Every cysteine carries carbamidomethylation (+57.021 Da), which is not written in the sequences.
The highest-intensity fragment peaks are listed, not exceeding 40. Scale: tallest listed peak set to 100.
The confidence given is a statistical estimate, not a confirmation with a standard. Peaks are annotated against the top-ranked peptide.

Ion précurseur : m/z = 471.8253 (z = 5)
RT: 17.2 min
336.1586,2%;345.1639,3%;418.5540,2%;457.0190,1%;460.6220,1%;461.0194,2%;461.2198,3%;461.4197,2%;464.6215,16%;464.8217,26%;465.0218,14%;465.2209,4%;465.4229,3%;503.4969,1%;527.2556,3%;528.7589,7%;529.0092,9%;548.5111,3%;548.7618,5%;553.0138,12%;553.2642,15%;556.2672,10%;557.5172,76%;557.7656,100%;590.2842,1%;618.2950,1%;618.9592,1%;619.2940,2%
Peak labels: y7^2 at 461.2198, y10^2 +ADK at 618.2950, y14^3 at 527.2556, y15^3 +S at 556.2672, y17^3 +ST at 618.9592, b7^2 at 345.1639, b7-18^2 at 336.1586, y17^3 iso1 at 619.2940
Candidate: GADTRSTSGSTVADKNCSKIHY
Confidence: 0.60
Also possible: another sequence or form (confidence 0.40)
Observed mass: 2354.090 Da

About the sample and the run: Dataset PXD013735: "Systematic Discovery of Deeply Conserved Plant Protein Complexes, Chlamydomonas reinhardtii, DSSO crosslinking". The sample material stems from Chlamydomonas reinhardtii. Protease: chymotrypsin. Note that the data were acquired on Orbitrap Fusion Lumos with CID fragmentation.